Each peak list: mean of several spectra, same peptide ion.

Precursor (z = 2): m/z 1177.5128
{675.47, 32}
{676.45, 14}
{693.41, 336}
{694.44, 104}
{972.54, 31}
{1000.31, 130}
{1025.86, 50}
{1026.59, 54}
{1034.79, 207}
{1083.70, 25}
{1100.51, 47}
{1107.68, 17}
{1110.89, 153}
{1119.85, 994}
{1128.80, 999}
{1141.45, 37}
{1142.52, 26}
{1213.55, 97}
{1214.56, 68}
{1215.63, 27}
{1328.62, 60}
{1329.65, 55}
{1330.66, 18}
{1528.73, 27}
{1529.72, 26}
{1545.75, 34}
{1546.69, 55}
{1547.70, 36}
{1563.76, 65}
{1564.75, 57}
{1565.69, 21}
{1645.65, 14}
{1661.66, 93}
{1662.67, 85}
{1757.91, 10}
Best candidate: TSS[Phospho]KNNNSIDLEYDPYTGQK - 0.50; else TS[Phospho]SKNNNSIDLEYDPYTGQK - 0.15; else T[Phospho]SSKNNNSIDLEYDPYTGQK - 0.10; else TSSKNNNS[Phospho]IDLEYDPYTGQK - 0.10
Localization is not certain.
Explained peaks (first sequence): 693.41 = y6, 1100.51 = y9, 1213.55 = y10, 1328.62 = y11, 1000.31 = y17^2, 1083.70 = y18^2, 1026.59 = b9, 1141.45 = b10, 1546.69 = b13, 1661.66 = b14, 675.47 = y6-18, 1034.79 = y18-98^2, 1563.76 = b14-98, 1128.80 = parent-98^2, 694.44 = y6 M+1, 1142.52 = b10 M+1, 1214.56 = y10 M+1, 1329.65 = y11 M+1, 1547.70 = b13 M+1, 1564.75 = b14-98 M+1, 1662.67 = b14 M+1

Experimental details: Derived from Plasmodium falciparum. These are CID spectra. The fragment scans are low resolution (about ±0.5 m/z).